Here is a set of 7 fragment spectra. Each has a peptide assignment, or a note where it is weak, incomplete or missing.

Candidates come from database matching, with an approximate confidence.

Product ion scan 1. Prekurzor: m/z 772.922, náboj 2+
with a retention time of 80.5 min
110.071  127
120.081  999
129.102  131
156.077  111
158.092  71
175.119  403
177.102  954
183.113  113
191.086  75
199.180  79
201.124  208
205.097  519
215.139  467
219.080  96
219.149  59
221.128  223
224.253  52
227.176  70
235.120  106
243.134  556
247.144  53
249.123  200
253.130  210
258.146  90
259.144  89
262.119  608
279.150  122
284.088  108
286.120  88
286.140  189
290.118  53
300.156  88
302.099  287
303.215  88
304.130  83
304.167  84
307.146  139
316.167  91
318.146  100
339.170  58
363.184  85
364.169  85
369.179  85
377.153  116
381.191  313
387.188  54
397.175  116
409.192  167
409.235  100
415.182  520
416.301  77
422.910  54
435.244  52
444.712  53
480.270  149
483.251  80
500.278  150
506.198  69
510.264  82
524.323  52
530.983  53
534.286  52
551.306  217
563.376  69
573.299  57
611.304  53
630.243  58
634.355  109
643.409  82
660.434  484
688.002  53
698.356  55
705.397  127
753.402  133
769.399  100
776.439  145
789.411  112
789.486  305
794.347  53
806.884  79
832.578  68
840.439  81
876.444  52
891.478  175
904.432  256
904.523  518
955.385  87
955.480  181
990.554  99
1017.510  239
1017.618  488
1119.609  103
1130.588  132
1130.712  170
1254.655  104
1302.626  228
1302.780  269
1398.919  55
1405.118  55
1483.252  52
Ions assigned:
- y1, 175.119
- y2, 303.215
- y3, 416.301
- y4, 563.376
- b2, 243.134
- b3, 300.156
- b4, 415.182
- y1-NH3, 158.092
- y8-H2O^2+, 500.278
- b4-H2O, 397.175
- b5-H2O, 510.264
- a2, 215.139
- a4, 387.188
- int. EGD-H2O, 284.088
- int. GDI, 286.140
- int. EGD, 302.099
- imm(F), 120.081
Leading candidate: LEGDILDEPFLKR
Est. probability: 99%
Matched intensity: 26%
Bonds covered: 7 of 12

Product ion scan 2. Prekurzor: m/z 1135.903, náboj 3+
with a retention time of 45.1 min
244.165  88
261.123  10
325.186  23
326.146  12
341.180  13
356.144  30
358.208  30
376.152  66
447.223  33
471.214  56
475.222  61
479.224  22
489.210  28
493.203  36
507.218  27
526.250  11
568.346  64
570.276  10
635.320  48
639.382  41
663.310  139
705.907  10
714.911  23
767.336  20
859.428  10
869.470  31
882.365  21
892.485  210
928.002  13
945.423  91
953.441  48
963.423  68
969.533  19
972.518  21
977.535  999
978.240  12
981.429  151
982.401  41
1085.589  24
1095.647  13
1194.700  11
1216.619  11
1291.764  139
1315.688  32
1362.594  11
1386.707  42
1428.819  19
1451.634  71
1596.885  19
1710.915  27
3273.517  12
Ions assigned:
- y2, 244.165
- y3, 358.208
- y5, 568.346
- y6, 639.382
- y8, 869.470
- y10, 1095.647
- y16^2+, 892.485
- y17^2+, 928.002
- y18^2+, 977.535
- y3-NH3, 341.180
- int. PLN, 325.186
Leading candidate: [Acetyl]-WYHTFYNELRVAPDEHPILLTEAPLNPK
Est. probability: 90%
Matched intensity: 50%
Bonds covered: 9 of 27

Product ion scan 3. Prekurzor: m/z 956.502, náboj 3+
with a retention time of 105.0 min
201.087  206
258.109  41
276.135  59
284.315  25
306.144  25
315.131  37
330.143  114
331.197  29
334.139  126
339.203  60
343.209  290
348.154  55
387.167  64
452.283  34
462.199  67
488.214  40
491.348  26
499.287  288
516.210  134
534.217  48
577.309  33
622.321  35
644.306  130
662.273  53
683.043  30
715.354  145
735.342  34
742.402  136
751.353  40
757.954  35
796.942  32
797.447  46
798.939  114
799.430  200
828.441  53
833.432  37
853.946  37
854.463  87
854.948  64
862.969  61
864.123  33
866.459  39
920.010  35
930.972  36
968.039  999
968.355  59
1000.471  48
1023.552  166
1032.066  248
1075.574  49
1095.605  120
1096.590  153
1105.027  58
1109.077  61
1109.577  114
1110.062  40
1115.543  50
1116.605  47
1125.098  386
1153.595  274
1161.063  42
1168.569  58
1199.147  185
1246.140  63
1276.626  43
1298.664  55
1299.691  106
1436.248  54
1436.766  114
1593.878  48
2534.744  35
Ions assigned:
- y3, 343.209
- y5, 644.306
- y6, 715.354
- y7, 828.441
- y10, 1153.595
- y10^2+, 577.309
- y13^2+, 742.402
- y14^2+, 798.939
- y15^2+, 862.969
- y17^2+, 968.039
- y18^2+, 1032.066
- y19^2+, 1096.590
- y20^2+, 1125.098
- y23^2+, 1298.664
- y15-NH3^2+, 854.463
- y18-NH3^2+, 1023.552
- int. EA, 201.087
- int. EQ, 258.109
- int. AFG, 276.135
- int. GEQ, 315.131
- int. EAF-H2O, 330.143
- int. TTK, 331.197
- int. FGE, 334.139
- int. QPL, 339.203
- int. EAF, 348.154
- int. PLQL, 452.283
- int. FGEQ, 462.199
Leading candidate: [Acetyl]-TKEAFGEQPLQLTTKPDLLAWDPAR
Est. probability: 90%
Also possible: TK[Acetyl]EAFGEQPLQLTTKPDLLAWDPAR (5%)
Matched intensity: 59%
Bonds covered: 13 of 24

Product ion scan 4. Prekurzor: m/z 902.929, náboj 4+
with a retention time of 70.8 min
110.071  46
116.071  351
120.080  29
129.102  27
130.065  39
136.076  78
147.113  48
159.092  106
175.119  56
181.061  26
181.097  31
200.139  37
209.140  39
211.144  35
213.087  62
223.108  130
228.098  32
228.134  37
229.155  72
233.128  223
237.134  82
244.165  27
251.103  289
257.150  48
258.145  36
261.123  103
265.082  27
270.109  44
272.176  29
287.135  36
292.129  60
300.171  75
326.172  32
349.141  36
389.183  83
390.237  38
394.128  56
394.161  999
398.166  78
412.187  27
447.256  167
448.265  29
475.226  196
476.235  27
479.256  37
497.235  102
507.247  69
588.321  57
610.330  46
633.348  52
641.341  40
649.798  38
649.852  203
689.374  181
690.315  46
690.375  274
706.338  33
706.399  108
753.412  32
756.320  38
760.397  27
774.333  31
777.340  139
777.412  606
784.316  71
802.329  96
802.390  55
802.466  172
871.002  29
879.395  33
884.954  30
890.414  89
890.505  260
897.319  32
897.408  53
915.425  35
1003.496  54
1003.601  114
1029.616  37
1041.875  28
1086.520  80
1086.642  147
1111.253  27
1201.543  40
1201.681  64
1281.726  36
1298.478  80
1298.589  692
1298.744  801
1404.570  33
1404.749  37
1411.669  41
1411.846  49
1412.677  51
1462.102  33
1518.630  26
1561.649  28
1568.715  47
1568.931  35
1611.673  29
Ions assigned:
- y1, 175.119
- y4, 475.226
- y5, 588.321
- b18^3+, 690.315
- y2-NH3, 287.135
- b9-H2O, 1086.520
- imm(F), 120.080
- imm(Y), 136.076
Leading candidate: [Acetyl]-FEQEMVRAAASSSPERSYELPDGQVITIGNER
Est. probability: 60%
Also possible: anything else (40%)

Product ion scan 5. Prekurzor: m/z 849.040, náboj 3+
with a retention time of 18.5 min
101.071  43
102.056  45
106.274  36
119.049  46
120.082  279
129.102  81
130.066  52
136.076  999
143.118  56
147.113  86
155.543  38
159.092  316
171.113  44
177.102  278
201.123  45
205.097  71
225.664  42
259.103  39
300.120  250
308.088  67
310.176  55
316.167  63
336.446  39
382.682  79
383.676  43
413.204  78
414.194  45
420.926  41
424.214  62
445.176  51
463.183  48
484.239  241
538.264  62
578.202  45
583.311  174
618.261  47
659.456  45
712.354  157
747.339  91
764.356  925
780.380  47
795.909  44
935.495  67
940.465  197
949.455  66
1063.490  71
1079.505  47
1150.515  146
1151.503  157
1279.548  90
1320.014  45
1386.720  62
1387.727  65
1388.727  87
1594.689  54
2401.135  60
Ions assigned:
- y1, 147.113
- y2, 310.176
- y3, 424.214
- y4, 538.264
- y6, 764.356
- y6^2+, 382.682
- y8, 949.455
- y9, 1063.490
- y10, 1150.515
- y11, 1279.548
- y13, 1594.689
- y1-H2O, 129.102
- b6-H2O, 747.339
- int. IS, 201.123
- int. SNG, 259.103
- int. PSD, 300.120
- int. PSDI, 413.204
- int. EWE, 445.176
- int. YPSD, 463.183
- imm(Q), 101.071
- imm(E), 102.056
- imm(F), 120.082
- imm(Y), 136.076
- imm(W), 159.092
Leading candidate: [Acetyl]-FYPSDISVEWESNGQPENNYK
Est. probability: 95%
Matched intensity: 61%
Bonds covered: 10 of 20

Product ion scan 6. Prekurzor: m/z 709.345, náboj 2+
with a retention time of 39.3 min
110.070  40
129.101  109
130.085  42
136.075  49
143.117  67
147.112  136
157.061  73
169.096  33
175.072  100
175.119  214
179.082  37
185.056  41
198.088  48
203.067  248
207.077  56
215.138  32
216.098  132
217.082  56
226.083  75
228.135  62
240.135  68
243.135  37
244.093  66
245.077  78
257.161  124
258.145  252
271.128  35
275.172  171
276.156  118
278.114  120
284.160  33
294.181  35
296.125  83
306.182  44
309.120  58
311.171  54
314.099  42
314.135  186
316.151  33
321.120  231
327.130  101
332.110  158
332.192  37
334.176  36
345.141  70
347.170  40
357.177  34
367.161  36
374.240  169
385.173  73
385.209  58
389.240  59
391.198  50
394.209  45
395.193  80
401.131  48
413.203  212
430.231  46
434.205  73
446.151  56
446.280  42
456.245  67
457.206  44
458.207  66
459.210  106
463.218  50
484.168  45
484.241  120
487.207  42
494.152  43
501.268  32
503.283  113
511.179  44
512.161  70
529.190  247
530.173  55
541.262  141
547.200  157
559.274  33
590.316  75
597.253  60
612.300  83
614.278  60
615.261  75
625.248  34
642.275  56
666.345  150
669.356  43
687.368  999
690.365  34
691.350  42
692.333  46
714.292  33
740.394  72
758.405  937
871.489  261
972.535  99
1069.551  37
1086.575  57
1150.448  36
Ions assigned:
- y1, 147.112
- y2, 275.172
- y3, 374.240
- y4, 503.283
- y5, 590.316
- y6, 687.368
- y7, 758.405
- y8, 871.489
- y9, 972.535
- y10, 1086.575
- b2, 203.067
- b3, 332.110
- b4, 446.151
- b5, 547.200
- y1-H2O, 129.101
- y1-NH3, 130.085
- y2-H2O, 257.161
- y2-NH3, 258.145
- y6-H2O, 669.356
- y7-H2O, 740.394
- y10-NH3, 1069.551
- b2-H2O, 185.056
- b3-H2O, 314.099
- b5-H2O, 529.190
- b5-NH3, 530.173
- b6-H2O, 642.275
- b7-NH3, 714.292
- a2, 175.072
- int. AP, 169.096
- int. NT-H2O, 198.088
- int. TI, 215.138
- int. NT, 216.098
- int. SE, 217.082
- int. EN-H2O, 226.083
- int. VQ, 228.135
- int. EN, 244.093
- int. DE, 245.077
- int. PSE-H2O, 296.125
- int. PSE, 314.135
- int. SEV, 316.151
- int. ENT-H2O, 327.130
- int. ENT, 345.141
- int. EVQ, 357.177
- int. APSE, 385.173
- int. PSEV, 413.203
- int. PSEVQ, 541.262
Leading candidate: SDENTIAPSEVQK
Est. probability: 99%
Matched intensity: 65%
Bonds covered: 11 of 12

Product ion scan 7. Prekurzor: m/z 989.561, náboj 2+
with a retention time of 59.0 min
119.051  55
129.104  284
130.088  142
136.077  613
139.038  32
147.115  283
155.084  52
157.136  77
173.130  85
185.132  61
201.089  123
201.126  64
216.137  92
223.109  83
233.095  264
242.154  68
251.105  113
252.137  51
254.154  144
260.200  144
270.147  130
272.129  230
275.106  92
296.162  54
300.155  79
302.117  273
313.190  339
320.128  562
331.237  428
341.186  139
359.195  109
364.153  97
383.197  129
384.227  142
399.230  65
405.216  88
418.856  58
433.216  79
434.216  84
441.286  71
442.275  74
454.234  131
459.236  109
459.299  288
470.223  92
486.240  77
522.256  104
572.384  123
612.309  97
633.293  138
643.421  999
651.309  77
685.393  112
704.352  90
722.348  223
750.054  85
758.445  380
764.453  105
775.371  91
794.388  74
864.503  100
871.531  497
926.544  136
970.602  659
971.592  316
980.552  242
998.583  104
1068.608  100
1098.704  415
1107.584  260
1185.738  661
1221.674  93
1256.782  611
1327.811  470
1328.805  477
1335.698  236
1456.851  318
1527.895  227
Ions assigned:
- y1, 147.115
- y2, 260.200
- y3, 331.237
- y4, 459.299
- y5, 572.384
- y6, 643.421
- y7, 758.445
- y8, 871.531
- y9, 970.602
- y10, 1098.704
- y1-H2O, 129.104
- y1-NH3, 130.088
- y4-H2O, 441.286
- y4-NH3, 442.275
- a2, 201.089
- a3, 272.129
- int. ALQ, 313.190
- int. ALQA, 384.227
- int. VLDA, 399.230
Leading candidate: [Acetyl]-GEANPKLQKVLDALQAIK
Est. probability: 80%
Also possible: GEANPK[Acetyl]LQKVLDALQAIK (10%)

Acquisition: The analysed material came from Homo sapiens. Tandem mass spectra were obtained by HCD.